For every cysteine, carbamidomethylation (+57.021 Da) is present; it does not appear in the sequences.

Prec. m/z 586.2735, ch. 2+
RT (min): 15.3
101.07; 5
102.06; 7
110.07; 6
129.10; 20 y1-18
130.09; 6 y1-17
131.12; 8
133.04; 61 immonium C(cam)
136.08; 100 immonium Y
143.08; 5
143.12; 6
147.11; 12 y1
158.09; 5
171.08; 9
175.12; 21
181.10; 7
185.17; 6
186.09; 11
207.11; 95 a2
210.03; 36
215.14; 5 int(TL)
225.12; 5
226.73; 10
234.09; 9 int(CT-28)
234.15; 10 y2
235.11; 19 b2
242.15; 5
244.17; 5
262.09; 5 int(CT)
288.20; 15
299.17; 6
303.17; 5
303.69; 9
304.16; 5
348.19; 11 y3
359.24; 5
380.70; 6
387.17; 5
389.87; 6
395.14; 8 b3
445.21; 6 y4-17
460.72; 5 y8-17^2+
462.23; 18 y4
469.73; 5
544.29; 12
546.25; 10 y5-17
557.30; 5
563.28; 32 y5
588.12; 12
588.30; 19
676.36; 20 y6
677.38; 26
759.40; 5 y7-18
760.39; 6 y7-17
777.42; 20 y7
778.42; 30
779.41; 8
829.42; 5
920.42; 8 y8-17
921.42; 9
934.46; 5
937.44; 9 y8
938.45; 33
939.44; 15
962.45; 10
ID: AYCTLTNNSK (prob. 99%)
Modified residues: only the fixed ones; Formula: C48H78N14O18S; Theoretical neutral mass: 1170.5339 Da; Intensity explained: 55%; Bond coverage: 8 of 9; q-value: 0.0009

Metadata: Proteins were digested with trypsin. The measurements were made on Q Exactive.